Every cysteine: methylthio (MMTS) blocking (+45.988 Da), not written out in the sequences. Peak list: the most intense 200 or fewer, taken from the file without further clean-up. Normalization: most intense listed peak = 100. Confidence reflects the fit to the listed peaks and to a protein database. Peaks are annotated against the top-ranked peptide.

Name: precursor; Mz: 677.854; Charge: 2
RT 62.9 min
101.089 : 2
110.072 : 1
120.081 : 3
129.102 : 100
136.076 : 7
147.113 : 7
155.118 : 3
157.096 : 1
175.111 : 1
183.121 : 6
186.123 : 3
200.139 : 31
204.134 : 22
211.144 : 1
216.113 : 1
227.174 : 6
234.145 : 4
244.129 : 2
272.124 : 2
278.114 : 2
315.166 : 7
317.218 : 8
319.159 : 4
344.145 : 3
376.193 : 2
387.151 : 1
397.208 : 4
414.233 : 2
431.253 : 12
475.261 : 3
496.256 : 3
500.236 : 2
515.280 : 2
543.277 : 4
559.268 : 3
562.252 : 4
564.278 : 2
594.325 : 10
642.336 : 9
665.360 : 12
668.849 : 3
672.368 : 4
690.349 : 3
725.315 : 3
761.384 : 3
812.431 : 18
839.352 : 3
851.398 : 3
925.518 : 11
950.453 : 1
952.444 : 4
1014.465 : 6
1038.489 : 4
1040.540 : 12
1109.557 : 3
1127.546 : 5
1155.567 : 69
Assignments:
immonium F	120.081
y1-H2O	129.102
immonium Y	136.076
y1	147.113
y2-H2O	186.123
b2	200.139
y2	204.134
int KN[+0.9840]	244.129
int YN	278.114
b3	315.166
y3	317.218
int N[+0.9840]DI	344.145
y4-NH3	414.233
a5	515.280
b5	543.277
y5	594.325
y11++	642.336
y6	665.360
p-H2O++	668.849
b6	690.349
b7	761.384
y7	812.431
y8	925.518
b9	1038.489
y9	1040.540
y10	1155.567
ID: AKN[+0.9840]DIFAYNLGK - weak; AKN[+0.9840]DIFAYNIGK - weak
Measured neutral mass: 1353.693 Da

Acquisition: The enzyme used for digestion was trypsin. Which instrument? LTQ Orbitrap Elite.